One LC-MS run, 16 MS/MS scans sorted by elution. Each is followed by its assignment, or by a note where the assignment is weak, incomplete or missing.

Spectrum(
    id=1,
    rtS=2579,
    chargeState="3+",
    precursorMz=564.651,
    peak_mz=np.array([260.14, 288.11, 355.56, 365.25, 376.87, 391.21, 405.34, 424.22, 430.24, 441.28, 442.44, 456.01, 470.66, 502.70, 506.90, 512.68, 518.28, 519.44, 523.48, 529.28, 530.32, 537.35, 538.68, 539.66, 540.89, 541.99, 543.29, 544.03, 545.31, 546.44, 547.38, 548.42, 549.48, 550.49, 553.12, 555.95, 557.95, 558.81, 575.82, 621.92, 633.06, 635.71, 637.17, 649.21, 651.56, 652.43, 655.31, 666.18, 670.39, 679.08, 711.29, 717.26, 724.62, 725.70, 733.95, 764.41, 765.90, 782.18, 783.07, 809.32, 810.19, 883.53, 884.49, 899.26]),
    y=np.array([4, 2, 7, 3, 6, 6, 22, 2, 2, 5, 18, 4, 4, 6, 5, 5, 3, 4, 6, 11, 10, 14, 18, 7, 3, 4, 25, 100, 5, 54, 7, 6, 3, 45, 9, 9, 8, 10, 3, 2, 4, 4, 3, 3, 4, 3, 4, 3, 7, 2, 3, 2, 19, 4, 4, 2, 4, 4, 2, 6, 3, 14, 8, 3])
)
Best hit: not identified

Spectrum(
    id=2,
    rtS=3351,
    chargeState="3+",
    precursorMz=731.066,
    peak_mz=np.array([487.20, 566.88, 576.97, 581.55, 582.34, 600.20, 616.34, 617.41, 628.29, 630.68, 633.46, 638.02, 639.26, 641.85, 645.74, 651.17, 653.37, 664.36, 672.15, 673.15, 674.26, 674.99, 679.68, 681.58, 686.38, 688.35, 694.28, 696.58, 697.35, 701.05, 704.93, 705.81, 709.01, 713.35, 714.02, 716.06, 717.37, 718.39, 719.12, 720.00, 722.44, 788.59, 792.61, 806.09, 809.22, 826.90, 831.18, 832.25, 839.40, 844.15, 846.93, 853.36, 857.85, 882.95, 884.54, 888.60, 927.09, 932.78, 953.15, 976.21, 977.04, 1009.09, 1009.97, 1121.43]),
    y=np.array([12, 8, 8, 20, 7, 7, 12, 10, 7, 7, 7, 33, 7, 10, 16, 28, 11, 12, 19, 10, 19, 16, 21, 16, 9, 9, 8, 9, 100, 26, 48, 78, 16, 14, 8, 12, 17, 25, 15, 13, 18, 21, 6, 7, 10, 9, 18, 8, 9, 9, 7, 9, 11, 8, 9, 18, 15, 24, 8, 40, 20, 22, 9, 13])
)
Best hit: no confident match

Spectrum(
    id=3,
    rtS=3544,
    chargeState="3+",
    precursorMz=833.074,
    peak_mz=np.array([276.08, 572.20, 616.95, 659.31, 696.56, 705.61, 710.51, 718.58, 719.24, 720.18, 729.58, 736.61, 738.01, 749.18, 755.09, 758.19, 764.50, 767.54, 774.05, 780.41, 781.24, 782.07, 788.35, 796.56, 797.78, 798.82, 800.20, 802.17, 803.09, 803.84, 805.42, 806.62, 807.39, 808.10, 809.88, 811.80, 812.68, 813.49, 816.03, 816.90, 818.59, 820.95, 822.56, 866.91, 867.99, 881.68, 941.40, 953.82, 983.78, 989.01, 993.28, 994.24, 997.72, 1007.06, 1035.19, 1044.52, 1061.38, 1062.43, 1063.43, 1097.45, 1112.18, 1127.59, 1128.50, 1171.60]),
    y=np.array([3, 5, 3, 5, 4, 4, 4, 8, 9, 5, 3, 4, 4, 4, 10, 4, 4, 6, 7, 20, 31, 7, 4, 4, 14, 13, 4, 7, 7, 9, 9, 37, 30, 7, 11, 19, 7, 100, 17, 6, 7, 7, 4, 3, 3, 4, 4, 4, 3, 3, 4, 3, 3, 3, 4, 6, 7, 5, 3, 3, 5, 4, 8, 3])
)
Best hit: no reliable match

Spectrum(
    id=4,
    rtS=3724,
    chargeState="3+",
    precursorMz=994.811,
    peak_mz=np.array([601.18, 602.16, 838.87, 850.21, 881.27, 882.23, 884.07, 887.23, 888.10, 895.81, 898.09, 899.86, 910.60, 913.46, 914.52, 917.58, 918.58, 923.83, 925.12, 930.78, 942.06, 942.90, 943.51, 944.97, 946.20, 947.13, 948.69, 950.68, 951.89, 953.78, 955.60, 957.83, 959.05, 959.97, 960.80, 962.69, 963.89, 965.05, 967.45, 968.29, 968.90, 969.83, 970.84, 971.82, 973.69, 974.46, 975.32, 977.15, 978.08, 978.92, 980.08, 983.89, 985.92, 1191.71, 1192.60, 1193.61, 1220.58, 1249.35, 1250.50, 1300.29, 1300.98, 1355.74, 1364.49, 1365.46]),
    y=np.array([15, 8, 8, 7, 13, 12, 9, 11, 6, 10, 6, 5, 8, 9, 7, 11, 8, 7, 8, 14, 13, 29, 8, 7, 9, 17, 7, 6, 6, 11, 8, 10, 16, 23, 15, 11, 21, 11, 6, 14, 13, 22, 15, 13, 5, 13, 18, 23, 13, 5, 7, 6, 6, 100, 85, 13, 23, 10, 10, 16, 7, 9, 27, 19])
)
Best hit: no reliable match

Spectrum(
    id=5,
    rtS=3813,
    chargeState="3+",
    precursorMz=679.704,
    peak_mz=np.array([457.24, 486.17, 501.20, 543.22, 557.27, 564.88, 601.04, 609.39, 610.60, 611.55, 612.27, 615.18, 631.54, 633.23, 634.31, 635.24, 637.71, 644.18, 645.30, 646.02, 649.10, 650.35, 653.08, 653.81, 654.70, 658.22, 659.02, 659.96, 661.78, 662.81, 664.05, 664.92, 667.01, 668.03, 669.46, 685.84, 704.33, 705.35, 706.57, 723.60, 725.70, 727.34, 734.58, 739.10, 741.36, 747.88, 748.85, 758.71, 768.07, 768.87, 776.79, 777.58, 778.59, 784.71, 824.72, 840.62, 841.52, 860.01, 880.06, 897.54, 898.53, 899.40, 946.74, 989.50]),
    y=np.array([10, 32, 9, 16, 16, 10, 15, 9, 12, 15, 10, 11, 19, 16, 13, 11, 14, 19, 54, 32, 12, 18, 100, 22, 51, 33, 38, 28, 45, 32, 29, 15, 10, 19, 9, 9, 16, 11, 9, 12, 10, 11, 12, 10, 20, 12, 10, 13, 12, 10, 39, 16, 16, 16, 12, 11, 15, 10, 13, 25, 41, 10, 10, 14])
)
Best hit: DQLIVNLLKE(+57.02)EQAPQNK
How sure: 35%
Alternatives: DQLIVNLLK(+57.02)EEQAPQNK 20%; DQLIVNLLKEE(+57.02)QAPQNK 15%; something else 30%
Positional isomers that this scan does not fully resolve.
Explained peaks under the best match: 486.17 [y4], 557.27 [y5], 564.88 [y9++], 776.79 [b13++], 784.71 [y13++], 897.54 [y15++]

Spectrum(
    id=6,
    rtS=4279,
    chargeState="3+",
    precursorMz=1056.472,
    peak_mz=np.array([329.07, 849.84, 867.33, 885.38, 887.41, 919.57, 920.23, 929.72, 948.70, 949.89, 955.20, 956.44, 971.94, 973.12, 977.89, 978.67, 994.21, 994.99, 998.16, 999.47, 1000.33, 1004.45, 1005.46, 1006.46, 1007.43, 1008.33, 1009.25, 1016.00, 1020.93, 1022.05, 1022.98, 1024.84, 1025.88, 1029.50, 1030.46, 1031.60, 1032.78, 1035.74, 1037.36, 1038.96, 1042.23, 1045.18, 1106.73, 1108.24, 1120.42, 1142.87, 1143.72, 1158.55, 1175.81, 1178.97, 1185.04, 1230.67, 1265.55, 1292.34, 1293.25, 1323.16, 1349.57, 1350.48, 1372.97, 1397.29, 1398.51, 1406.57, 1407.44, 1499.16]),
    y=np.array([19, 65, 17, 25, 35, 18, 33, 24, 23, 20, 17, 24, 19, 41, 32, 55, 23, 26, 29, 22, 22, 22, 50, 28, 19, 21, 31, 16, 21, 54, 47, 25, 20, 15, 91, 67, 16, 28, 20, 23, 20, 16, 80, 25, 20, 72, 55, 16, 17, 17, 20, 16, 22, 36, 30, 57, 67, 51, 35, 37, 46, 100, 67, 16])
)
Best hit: (+57.02)-LWLDNTENDLNQGDDHGFSPLHWAC(+57.02)R
How sure: 35%
Alternatives: something else 65%
Explained peaks: 329.07 [a2], 998.16 [b17++], 1005.46 [y17++], 1120.42 [y19++], 1158.55 [b9], 1230.67 [y10], 1292.34 [y22++], 1349.57 [y23++], 1406.57 [y24++], 1499.16 [y25++]

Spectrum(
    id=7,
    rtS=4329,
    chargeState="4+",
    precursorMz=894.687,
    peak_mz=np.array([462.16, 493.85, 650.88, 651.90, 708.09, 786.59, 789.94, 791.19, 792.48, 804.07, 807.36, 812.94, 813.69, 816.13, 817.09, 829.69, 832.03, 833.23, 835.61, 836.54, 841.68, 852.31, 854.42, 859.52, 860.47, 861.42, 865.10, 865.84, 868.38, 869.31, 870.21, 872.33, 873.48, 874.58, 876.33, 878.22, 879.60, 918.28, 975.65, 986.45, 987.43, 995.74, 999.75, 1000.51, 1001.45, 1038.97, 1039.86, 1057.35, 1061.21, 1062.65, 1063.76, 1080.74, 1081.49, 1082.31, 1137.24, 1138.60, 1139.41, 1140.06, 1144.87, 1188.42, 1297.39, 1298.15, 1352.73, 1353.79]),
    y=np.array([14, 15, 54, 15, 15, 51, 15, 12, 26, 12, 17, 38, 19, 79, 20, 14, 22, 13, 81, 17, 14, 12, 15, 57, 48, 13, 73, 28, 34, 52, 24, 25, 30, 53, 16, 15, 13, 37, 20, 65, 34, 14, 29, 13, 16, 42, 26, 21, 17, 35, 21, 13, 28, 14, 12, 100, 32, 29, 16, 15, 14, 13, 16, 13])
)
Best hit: (+57.02)-RIEVEQALAHPYLEQYYDPSDEPIAEAPFK
How sure: 20%
Alternatives: RIEVEQALAH(+57.02)PYLEQYYDPSDEPIAEAPFK 5%; something else 75%
Positional isomers that this scan does not fully resolve.
Explained peaks under the best match: 462.16 [y4], 650.88 [y12++], 854.42 [y8-H2O or b14++], 859.52 [b21+++], 872.33 [y8], 918.28 [b15++], 999.75 [b16++], 1001.45 [y9], 1038.97 [b26+++], 1062.65 [b27+++], 1081.49 [b17++], 1352.73 [b22++]

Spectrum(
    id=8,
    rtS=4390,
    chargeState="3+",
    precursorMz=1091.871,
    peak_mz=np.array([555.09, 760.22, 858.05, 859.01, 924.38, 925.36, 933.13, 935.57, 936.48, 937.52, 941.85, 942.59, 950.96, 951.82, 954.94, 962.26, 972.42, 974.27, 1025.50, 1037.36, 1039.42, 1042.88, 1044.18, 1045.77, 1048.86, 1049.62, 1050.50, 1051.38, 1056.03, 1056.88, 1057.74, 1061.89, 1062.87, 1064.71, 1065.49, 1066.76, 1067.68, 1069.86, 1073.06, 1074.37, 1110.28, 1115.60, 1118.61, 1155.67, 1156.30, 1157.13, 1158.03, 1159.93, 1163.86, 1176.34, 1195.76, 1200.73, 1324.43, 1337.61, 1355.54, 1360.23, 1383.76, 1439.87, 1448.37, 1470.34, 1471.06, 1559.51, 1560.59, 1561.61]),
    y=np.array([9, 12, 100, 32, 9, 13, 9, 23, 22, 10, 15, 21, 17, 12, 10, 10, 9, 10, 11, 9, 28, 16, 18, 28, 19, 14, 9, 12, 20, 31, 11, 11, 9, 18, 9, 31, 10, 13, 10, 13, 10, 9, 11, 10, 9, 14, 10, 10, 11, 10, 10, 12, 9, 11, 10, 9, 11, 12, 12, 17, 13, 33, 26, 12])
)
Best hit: (+57.02)-ANQAIQMAC(+57.02)QSLGEPGC(+57.02)TQAQVLSAATIVAK
How sure: 35%
Alternatives: something else 65%
Explained peaks: 555.09 [b5], 760.22 [y8], 858.05 [y17++], 950.96 [y19++], 972.42 [y10], 1156.30 [b10-NH3], 1355.54 [b12-H2O], 1360.23 [y26++], 1559.51 [b14]

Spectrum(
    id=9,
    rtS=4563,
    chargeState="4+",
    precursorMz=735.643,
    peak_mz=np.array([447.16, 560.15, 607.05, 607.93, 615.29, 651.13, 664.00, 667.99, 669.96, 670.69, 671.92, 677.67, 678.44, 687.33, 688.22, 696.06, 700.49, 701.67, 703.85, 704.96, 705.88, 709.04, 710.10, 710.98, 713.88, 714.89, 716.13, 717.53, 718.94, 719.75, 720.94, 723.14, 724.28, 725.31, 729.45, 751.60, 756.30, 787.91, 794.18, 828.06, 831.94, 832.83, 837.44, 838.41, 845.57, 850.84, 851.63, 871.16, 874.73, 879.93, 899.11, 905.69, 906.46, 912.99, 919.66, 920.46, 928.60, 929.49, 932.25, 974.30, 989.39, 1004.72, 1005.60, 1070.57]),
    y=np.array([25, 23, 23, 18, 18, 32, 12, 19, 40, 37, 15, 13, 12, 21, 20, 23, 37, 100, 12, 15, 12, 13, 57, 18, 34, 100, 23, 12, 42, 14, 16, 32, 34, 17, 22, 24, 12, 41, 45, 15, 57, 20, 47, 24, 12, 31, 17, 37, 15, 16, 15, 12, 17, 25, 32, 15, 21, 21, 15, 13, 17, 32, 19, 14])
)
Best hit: (+57.02)-SRPHENVVVSPHGIASILGMLQLGADGK
How sure: 35%
Alternatives: SRPHENVVVSPH(+57.02)GIASILGMLQLGADGK 10%; SRPH(+57.02)ENVVVSPHGIASILGMLQLGADGK 10%; something else 45%
Positional isomers that this scan does not fully resolve.
Explained peaks under the best match: 447.16 [y5], 560.15 [y6], 651.13 [b18+++], 687.33 [y14++], 713.88 [b20+++], 794.18 [b22+++], 831.94 [b23+++ or y17-H2O++], 919.66 [b17++], 989.39 [y10], 1004.72 [b19++]

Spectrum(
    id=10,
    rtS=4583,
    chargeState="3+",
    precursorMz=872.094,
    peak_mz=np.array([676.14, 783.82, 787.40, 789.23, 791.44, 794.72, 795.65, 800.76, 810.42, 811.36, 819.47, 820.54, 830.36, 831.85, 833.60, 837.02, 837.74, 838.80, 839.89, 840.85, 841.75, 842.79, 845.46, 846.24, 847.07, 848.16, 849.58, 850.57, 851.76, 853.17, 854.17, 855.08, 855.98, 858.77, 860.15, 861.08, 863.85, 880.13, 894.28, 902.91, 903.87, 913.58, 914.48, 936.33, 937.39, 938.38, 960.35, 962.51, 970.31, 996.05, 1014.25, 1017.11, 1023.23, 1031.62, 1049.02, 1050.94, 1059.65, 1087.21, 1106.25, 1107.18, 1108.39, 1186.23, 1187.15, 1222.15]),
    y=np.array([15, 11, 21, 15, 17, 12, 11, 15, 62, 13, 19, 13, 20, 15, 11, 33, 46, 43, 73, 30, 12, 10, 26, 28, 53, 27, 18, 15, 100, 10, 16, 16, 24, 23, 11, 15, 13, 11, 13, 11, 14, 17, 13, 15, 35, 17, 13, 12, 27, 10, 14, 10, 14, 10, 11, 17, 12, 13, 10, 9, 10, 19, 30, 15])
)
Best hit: ER(+0.98)IPEALAGPPNDFGLFLSDDDPK
How sure: 25%
Alternatives: ERIPEALAGPPN(+0.98)DFGLFLSDDDPK 5%; something else 70%
Positional isomers that this scan does not fully resolve.
Explained peaks under the best match: 789.23 [y7], 810.42 [b7], 811.36 [b7 M+1], 839.89 [b16++], 902.91 [y17++], 913.58 [b17++], 936.33 [y8], 1059.65 [y20++], 1186.23 [b22++]

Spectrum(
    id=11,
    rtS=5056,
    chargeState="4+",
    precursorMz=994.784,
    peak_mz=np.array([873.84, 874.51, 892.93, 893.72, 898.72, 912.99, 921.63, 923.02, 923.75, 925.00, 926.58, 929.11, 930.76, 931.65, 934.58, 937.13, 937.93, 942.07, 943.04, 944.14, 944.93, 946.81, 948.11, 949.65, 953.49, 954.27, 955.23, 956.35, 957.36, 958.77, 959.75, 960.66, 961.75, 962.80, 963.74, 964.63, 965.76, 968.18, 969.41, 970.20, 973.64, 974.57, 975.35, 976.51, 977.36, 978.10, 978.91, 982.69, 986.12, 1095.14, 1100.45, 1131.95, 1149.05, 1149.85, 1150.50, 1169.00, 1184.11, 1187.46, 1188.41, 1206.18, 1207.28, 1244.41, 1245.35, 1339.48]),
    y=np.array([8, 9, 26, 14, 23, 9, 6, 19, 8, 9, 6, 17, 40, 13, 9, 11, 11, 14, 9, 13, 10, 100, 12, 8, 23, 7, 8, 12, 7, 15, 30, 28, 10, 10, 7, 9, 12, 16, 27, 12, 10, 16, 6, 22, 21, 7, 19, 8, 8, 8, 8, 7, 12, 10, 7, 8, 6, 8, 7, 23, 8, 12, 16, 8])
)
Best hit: (+57.02)-AGPHKEIYPYVIQELRPTLNELGISTPEELGLDKV
How sure: 25%
Alternatives: AGPH(+57.02)KEIYPYVIQELRPTLNELGISTPEELGLDKV 5%; something else 70%
Positional isomers that this scan does not fully resolve.
Explained peaks under the best match: 930.76 [b24+++], 953.49 [b8], 964.63 [y18++], 976.51 [b16++ or y26+++], 1100.45 [y10], 1187.46 [y11], 1188.41 [y11 M+1]

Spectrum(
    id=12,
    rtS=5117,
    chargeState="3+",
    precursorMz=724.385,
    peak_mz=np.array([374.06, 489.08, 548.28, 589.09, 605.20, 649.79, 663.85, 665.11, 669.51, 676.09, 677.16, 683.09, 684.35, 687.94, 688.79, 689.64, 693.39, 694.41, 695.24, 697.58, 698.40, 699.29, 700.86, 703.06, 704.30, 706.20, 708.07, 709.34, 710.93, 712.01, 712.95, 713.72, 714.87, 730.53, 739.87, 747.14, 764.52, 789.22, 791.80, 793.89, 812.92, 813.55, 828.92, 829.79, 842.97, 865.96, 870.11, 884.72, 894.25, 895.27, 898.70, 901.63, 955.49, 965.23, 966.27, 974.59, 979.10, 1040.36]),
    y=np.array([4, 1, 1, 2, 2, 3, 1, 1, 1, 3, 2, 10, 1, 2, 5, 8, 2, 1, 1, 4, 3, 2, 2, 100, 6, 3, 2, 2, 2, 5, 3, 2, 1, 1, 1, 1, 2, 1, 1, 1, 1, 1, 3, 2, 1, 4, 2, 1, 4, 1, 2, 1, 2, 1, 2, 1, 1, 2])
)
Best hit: LTSDPAVQAIVLDTASDVLDK
How sure: 85%
Alternatives: something else 15%
Molecular formula: C94H159N23O35; Cleavages seen: 0 of 20
Explained peaks: -

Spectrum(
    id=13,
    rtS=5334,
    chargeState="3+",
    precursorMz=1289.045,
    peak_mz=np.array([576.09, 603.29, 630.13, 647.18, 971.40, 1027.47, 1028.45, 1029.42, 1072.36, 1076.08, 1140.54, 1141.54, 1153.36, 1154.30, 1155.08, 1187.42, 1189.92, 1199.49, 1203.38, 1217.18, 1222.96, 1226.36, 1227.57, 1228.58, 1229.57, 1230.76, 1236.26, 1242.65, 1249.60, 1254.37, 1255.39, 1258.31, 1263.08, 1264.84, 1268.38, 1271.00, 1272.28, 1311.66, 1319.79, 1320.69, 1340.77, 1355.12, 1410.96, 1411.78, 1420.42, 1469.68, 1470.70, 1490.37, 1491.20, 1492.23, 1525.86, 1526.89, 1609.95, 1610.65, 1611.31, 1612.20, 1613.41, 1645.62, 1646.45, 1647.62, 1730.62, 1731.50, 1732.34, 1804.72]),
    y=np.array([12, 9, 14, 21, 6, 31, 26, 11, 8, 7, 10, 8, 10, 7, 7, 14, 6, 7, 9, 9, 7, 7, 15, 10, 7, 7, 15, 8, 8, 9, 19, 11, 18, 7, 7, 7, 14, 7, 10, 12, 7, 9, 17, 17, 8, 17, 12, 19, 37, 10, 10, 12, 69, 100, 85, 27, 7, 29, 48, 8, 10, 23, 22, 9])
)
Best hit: (+57.02)-NSFGLAPAAPLQVHVPLSPNQTVEISLPLNTVGSVLK
How sure: 30%
Alternatives: something else 70%
Explained peaks: 576.09 [b5], 630.13 [b6-NH3], 647.18 [b6], 1027.47 [y10], 1028.45 [y10 M+1], 1140.54 [y11], 1141.54 [y11 M+1], 1153.36 [y22++], 1203.38 [y23++], 1227.57 [y12], 1228.58 [y12 M+1], 1319.79 [b25++], 1340.77 [y13], 1469.68 [y14], 1470.70 [y14 M+1], 1490.37 [y28++], 1525.86 [y29++], 1609.95 [y31++], 1645.62 [y32++], 1730.62 [y34++]

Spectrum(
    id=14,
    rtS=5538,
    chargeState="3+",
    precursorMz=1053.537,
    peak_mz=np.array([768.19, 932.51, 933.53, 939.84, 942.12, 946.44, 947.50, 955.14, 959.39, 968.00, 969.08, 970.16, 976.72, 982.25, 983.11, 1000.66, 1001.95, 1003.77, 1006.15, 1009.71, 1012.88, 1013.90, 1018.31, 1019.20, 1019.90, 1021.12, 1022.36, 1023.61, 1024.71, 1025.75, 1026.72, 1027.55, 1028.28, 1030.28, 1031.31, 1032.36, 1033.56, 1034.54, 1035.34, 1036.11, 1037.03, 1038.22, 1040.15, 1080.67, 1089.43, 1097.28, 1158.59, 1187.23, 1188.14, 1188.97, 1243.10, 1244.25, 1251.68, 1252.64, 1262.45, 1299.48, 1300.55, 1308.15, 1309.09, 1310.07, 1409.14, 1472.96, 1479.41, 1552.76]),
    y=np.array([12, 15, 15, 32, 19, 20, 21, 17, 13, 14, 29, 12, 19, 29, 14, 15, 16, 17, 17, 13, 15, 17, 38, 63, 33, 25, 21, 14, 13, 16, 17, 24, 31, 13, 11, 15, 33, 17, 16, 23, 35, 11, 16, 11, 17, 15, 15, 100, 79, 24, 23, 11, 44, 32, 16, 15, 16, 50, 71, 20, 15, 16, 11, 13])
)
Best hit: TIESILEPVAQQISH(+57.02)LVIMHEEGEVDGK
How sure: 10%
Alternatives: TIESILEPVAQQISHLVIMH(+57.02)EEGEVDGK 10%; TIESILEPVAQQISHLVIM(+57.02)HEEGEVDGK 5%; something else 75%
Positional isomers that this scan does not fully resolve.
Explained peaks under the best match: 768.19 [b7-H2O], 1019.90 [y27+++], 1080.67 [b19++], 1187.23 [y21++], 1251.68 [y22++], 1308.15 [y23++]

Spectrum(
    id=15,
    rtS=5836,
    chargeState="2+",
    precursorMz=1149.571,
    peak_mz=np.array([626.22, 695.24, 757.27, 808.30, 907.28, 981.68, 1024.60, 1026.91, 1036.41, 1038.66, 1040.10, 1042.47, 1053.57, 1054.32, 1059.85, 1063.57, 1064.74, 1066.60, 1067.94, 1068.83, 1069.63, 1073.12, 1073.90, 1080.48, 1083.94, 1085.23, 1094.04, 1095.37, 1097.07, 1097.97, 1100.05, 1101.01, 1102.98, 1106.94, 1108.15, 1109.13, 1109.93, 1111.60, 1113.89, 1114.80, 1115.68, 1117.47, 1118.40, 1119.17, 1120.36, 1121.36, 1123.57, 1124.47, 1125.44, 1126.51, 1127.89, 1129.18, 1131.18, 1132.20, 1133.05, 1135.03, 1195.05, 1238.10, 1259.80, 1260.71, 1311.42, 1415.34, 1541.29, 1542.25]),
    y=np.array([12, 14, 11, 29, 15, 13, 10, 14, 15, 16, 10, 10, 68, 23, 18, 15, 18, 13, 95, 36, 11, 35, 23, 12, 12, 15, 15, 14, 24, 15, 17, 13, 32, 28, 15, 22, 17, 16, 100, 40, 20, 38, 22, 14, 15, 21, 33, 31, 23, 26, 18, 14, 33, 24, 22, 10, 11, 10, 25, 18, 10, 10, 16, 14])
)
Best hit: (+57.02)-SIATTLIDDTSSEVLDELYR
How sure: 35%
Alternatives: something else 65%
Explained peaks: 626.22 [b6-H2O], 695.24 [y5], 757.27 [b7], 808.30 [y6], 1036.41 [y8], 1123.57 [y9]

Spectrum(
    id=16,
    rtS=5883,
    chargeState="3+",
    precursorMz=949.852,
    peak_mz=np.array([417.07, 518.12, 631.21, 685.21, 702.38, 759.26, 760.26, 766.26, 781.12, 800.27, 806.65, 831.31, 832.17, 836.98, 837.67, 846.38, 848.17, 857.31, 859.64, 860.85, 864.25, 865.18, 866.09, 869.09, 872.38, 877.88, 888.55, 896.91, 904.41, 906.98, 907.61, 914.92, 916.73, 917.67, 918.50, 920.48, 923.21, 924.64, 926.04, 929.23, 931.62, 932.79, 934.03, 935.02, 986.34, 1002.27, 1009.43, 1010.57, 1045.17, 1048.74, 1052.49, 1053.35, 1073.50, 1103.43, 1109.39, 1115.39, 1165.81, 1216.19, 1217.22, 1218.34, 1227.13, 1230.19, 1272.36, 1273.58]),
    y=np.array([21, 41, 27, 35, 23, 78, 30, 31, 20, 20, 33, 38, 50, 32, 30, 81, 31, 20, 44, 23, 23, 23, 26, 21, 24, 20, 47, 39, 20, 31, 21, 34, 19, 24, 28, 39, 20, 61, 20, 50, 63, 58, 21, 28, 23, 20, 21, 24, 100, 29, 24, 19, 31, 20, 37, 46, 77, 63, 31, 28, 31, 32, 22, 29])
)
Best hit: (+57.02)-LLLYSNQLTSVDSGLLSNLGALTELR
How sure: 30%
Alternatives: something else 70%
Explained peaks: 417.07 [y3], 518.12 [y4], 631.21 [y5], 702.38 [y6], 759.26 [y7], 760.26 [y7 M+1], 831.31 [b15++], 872.38 [y8 or b7-NH3], 931.62 [b17++], 986.34 [y9], 1045.17 [b19++], 1073.50 [y10], 1103.43 [b9], 1109.39 [b21++], 1165.81 [b22++], 1216.19 [b23++]

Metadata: Digestion of the proteins employed trypsin. Precursor fragmentation: CID. MS2 resolution: low (0.5 m/z tolerance).